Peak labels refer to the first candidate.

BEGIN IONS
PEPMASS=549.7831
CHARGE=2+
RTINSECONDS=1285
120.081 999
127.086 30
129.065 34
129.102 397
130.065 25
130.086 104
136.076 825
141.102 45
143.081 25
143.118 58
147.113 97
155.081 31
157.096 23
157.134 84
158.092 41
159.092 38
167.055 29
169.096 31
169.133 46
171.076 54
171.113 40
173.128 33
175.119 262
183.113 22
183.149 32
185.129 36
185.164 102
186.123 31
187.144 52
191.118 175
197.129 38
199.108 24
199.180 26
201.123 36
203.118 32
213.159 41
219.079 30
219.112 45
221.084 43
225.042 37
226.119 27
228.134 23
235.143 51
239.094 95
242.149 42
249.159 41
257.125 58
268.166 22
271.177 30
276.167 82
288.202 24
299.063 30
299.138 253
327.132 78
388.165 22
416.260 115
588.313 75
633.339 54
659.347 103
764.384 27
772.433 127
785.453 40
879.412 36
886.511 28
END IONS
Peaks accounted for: imm(Y) (136.08), y1-NH3 (158.09), y1 (175.12), internal LAG (242.15), y2-NH3 (271.18), y2 (288.20), a2 (299.14), b2 (327.13), y4 (416.26), y6 (588.31), y7 (659.35), y8 (772.43)
Candidate sequences:
* YYLAGDGAIR [0.99]
Modifications: none | Monoisotopic mass: 1097.5506 Da | Mass error: +1.0 ppm | Cleavages seen: 6 of 9 | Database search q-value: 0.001 | Order not fixed by the main ion series: G5-D6, G7-A8

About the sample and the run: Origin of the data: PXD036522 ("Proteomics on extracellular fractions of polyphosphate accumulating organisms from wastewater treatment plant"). Experimental condition: organism: polyphosphate accumulating organism enrichment (Ca. Accumulibacter, Dechloromonas); material: extracellular polymeric substances of enrichment biomass; treatment: 13C-acetate labelling; medium: mineral medium with acetate and yeast extract; setting: anaerobic-aerobic sequencing batch reactor, end of aerobic phase; extract: alkaline EPS extraction (0.1 M NaOH, 80 °C). The proteins were cleaved with trypsin. Precursors were fragmented using HCD; instrument: Q Exactive.